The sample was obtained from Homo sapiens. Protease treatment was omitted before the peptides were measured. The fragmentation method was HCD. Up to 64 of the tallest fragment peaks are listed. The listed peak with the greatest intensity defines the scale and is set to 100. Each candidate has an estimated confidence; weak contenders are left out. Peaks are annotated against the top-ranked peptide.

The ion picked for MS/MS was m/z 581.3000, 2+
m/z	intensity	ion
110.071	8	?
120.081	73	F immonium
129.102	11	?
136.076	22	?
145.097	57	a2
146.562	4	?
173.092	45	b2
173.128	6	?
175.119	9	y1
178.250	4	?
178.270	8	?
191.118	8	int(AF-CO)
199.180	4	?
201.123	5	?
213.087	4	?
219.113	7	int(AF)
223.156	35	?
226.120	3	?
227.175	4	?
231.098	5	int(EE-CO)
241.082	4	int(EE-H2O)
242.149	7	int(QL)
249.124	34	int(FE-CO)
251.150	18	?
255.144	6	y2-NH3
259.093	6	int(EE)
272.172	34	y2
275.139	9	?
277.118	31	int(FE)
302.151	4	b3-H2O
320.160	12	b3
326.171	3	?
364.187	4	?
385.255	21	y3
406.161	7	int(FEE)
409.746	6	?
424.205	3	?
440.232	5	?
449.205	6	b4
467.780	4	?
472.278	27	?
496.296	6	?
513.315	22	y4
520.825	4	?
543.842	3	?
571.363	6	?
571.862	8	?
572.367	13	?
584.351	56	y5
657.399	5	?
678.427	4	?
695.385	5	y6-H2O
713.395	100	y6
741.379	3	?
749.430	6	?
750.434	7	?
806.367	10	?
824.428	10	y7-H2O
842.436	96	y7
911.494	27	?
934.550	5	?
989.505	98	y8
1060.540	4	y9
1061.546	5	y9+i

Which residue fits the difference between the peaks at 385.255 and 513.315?
Difference 128.060, in line with glutamine (Q) (residue mass 128.059).

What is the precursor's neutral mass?
1160.585 Da, i.e. (m/z − 1.00728) × 2.

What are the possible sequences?
TAFEEAQLPR - 99%

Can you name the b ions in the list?
b2, b3 and b4.